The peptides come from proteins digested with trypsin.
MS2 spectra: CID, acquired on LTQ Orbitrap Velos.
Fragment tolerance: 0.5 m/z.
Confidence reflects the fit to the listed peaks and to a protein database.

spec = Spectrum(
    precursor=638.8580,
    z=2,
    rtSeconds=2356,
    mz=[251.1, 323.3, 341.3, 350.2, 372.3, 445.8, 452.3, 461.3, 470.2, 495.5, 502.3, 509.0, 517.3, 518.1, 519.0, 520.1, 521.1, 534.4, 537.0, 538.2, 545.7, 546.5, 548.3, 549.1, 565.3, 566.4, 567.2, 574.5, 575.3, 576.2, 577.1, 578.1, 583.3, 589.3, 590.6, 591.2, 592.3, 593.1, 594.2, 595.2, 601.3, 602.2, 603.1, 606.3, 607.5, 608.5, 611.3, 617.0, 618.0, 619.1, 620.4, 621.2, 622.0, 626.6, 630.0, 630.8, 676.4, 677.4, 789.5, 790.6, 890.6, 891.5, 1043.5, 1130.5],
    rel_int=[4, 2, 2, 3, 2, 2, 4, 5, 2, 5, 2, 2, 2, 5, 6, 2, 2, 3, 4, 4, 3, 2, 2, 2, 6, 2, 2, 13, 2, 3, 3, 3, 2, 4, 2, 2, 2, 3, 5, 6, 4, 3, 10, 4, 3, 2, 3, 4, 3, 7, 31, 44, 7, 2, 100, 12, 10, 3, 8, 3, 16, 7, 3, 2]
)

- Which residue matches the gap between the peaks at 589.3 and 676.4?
  That is a gap of 87.1, so it matches serine (S) (residue mass 87.0).

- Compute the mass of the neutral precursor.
  1275.701 Da, calculated as (m/z − 1.00728) × 2.

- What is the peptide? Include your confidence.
  EGTVTLSKNISK (firm)

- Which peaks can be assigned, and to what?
  461.3 y(4); 470.2 b(5)-H2O; 574.5 y(11)²⁺; 583.3 b(6)-H2O; 589.3 y(5); 601.3 b(6); 630.0 prec-H2O²⁺; 676.4 y(6); 677.4 y(6) M+1; 789.5 y(7); 790.6 y(7) M+1; 890.6 y(8); 891.5 y(8) M+1; 1130.5 b(11)

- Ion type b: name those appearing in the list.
  b6 and b11.

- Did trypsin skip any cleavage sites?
  1 in total, after K8.

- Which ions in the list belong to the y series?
  y4, y5, y6, y7, y8 and y11.

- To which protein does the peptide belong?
  Outer surface protein A (ospA, P0CL66), residues 182 to 193.